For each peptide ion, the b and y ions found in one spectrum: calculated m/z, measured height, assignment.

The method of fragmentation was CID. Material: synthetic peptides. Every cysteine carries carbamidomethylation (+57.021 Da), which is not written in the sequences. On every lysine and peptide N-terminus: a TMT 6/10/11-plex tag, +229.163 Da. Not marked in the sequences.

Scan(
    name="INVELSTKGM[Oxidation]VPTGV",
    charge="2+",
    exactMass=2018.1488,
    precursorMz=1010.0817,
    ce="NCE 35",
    mz=np.array([343.254,373.208,457.297,472.277,556.366,672.419,676.333,685.408,700.929,774.447,798.492,823.981,872.508,885.524,923.031,951.542,986.572,1033.591,1134.639,1221.671,1334.755,1343.830,1400.851,1463.798,1547.887,1562.866,1646.955,1676.909,1845.056]),
    abundance=np.array([7,12,7,3,6,12,1,18,14,52,12,100,3,7,17,12,6,4,3,8,6,9,4,5,3,2,9,7,1]),
    label=["b(1)","y(4)","b(2)","y(5)","b(3)","b(8)²⁺","y(7)","b(4)","b(9)²⁺","b(10)²⁺","b(5)","b(11)²⁺","b(12)²⁺","b(6)","b(13)²⁺","b(14)²⁺","b(7)","y(8)","y(9)","y(10)","y(11)","b(8)","b(9)","y(12)","b(10)","y(13)","b(11)","y(14)","b(13)"]
)

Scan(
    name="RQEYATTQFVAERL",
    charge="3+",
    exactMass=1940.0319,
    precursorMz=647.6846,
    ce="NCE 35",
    mz=np.array([288.203,322.190,386.271,403.722,417.246,439.240,482.267,488.283,489.764,514.330,532.790,540.288,568.309,587.351,604.317,677.851,727.385,734.420,762.904,806.436,827.425,862.478,877.473,963.526,978.521,1064.573,1079.568,1135.611,1207.627,1298.674]),
    abundance=np.array([11,22,3,11,5,14,5,30,19,5,3,11,3,38,100,32,24,54,27,5,35,24,8,14,5,8,3,3,3,5]),
    label=["y(2)","b(3)²⁺","b(1)","b(4)²⁺","y(3)","b(5)²⁺","y(8)²⁺","y(4)","b(6)²⁺","b(2)","y(9)²⁺","b(7)²⁺","y(10)²⁺","y(5)","b(8)²⁺","b(9)²⁺","b(10)²⁺","y(6)","b(11)²⁺","b(4)","b(12)²⁺","y(7)","b(5)","y(8)","b(6)","y(9)","b(7)","y(10)","b(8)","y(11)"]
)

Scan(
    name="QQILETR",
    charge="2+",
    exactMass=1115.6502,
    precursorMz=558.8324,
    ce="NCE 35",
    mz=np.array([175.119,276.167,358.229,405.209,486.287,518.293,599.371,631.377,712.456,759.436,841.498,942.546]),
    abundance=np.array([28,69,6,3,12,6,15,6,21,8,100,64]),
    label=["y(1)","y(2)","b(1)","y(3)","b(2)","y(4)","b(3)","y(5)","b(4)","y(6)","b(5)","b(6)"]
)

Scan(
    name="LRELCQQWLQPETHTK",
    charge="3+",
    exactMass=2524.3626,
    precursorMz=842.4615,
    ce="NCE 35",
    mz=np.array([343.254,358.219,376.276,471.266,477.323,515.289,579.319,591.838,614.382,628.398,672.358,684.877,715.430,728.900,741.482,748.907,792.930,812.936,901.513,905.977,941.525,949.493,956.501,1025.031,1029.571,1069.584,1075.554,1157.630,1182.668,1343.709,1456.793,1584.852]),
    abundance=np.array([1,2,8,14,11,2,15,1,8,1,28,3,12,36,4,2,100,4,1,6,54,1,5,3,4,4,5,7,4,4,6,9]),
    label=["b(1)","y(4)²⁺","y(1)","y(6)²⁺","y(2)","b(6)²⁺","b(7)²⁺","y(8)²⁺","y(3)","b(3)","b(8)²⁺","y(9)²⁺","y(4)","b(9)²⁺","b(4)","y(10)²⁺","b(10)²⁺","y(11)²⁺","b(5)","b(12)²⁺","y(6)","y(13)²⁺","b(13)²⁺","b(14)²⁺","b(6)","y(7)","b(15)²⁺","b(7)","y(8)","b(8)","b(9)","b(10)"]
)